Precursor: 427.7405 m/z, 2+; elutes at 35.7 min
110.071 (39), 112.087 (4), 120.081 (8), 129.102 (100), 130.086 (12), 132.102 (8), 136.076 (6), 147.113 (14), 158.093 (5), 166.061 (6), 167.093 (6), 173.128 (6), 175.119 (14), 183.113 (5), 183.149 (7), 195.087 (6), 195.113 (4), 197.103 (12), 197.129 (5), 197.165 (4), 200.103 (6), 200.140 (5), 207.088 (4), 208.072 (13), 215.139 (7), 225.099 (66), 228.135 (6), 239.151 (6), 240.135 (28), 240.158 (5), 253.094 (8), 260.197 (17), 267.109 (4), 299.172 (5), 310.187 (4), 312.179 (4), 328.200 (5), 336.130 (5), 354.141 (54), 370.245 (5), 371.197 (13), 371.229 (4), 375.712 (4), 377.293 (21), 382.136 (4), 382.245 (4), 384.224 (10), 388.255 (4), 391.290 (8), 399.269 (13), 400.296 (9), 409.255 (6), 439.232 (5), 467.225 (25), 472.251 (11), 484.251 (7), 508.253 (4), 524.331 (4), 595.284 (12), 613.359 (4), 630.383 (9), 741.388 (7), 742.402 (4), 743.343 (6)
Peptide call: SHELQIK
Estimated confidence: 99%
Formula: C37H63N11O12
Precursor mass error: +0.8 ppm
Matched intensity: 57%
Cleavages seen: 6 of 6
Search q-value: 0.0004
Neutral mass: 853.466 Da
Annotated peaks: 129.10 (y1-H2O), 225.10 (b2), 354.14 (b3), 110.07 (imm H), 467.23 (b4), 260.20 (y2), 147.11 (y1), 595.28 (b5), 197.10 (a2), 130.09 (y1-NH3), 384.22 (y6^2), 630.38 (y5), 439.23 (a4), 336.13 (b3-H2O), 370.25 (y3-H2O), 371.23 (y3-NH3), 267.11 (int HE), 207.09 (b2-H2O), 613.36 (y5-NH3), 375.71 (y6-NH3^2), 388.26 (y3), 508.25 (int HELQ)

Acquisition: The protease used was trypsin. Instrument and fragmentation method: Orbitrap Exploris 480, HCD.